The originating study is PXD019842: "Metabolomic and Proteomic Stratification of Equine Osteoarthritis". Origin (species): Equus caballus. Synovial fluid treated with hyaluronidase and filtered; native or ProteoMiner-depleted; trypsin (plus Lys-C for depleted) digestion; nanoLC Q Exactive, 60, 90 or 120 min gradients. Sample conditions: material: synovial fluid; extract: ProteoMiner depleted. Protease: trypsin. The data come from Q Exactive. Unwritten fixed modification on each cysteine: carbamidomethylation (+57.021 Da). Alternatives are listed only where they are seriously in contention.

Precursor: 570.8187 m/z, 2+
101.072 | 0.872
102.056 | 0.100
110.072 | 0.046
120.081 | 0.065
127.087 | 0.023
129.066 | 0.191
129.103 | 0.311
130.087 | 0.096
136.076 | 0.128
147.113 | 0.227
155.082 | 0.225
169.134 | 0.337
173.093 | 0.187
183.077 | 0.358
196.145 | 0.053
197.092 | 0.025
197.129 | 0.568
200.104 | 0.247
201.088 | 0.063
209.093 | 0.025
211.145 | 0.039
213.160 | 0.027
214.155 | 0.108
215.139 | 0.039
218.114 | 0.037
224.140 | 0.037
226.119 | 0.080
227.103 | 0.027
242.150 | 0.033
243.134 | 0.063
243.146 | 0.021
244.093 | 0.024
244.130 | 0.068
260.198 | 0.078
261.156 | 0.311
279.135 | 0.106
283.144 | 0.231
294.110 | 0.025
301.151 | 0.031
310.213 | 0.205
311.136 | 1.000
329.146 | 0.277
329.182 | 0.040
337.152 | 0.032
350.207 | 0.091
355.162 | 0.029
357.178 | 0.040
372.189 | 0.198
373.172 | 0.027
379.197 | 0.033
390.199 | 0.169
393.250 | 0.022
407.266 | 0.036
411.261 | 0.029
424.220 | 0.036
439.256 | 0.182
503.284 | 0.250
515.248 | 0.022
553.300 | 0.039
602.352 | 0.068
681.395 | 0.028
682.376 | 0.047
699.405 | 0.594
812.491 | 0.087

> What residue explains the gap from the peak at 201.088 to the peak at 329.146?
The distance between the peaks is 128.058, which fits the residue mass of glutamine (Q), 128.059.

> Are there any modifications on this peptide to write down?
None to report.

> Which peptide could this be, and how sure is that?
EAQLPVIENK - 99%

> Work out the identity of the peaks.
b3-H2O = 311.136 | imm Q = 101.072 | y6 = 699.405 | int(PV) = 197.129 | b2-H2O = 183.077 | int(PV-CO) = 169.134 | y1-H2O = 129.103 | y2 = 261.156 | b3 = 329.146 | y4 = 503.284 | int(AQ) = 200.104 | y1 = 147.113 | int(LPV) = 310.213 | y3-H2O = 372.189 | a2 = 173.093 | int(PVIE) = 439.256 | y3 = 390.199 | int(QL-CO) = 214.155 | a1 = 102.056 | y1-NH3 = 130.087 | y6^2 = 350.207 | y7 = 812.491 | y5 = 602.352 | y2-NH3 = 244.130 | b2 = 201.088 | int(IE) = 243.134 | y6-NH3 = 682.376 | int(IEN) = 357.178 | int(IE-CO) = 215.139 | int(PVIEN) = 553.300 | int(LP) = 211.145 | b4-H2O = 424.220 | int(QL) = 242.150 | a3 = 301.151 | y6-H2O = 681.395 | y3-NH3 = 373.172 | int(VI) = 213.160 | int(EN) = 244.093 | y2-H2O = 243.146

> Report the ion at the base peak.
The identity of the m/z 311.136 peak is b3-H2O: the first 3 residues (EAQ), charge 1+ after loss of water.

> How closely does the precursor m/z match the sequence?
The calculated m/z is 570.8166, so the error is +3.7 ppm.